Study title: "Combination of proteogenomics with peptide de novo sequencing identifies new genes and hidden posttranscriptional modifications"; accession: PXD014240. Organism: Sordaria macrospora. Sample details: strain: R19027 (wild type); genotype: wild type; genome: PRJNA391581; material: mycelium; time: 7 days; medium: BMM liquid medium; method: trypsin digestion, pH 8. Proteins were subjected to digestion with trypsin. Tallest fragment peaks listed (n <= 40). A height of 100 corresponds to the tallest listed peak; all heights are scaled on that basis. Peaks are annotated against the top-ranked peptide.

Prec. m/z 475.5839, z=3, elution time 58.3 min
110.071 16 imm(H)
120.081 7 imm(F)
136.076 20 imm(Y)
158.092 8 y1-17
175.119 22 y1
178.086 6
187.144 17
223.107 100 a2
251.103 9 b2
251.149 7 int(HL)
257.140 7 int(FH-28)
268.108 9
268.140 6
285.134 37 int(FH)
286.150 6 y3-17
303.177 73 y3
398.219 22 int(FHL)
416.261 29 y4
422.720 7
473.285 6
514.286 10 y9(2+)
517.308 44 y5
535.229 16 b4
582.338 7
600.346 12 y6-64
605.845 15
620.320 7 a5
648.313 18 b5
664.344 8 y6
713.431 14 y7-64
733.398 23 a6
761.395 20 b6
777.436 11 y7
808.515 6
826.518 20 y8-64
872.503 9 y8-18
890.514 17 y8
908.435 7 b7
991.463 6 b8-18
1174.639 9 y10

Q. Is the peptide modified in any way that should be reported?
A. Yes, list oxidation on M7.

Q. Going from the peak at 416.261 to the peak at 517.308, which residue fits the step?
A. For a gap of 101.047, the match is threonine (T), with residue mass 101.048.

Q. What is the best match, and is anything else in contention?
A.
#1 SYFHLLM(+15.99)TLGAR: 0.99

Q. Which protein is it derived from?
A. Uncharacterized protein (SMACR_03273, A0A8S9A4T7), residues 450 to 461.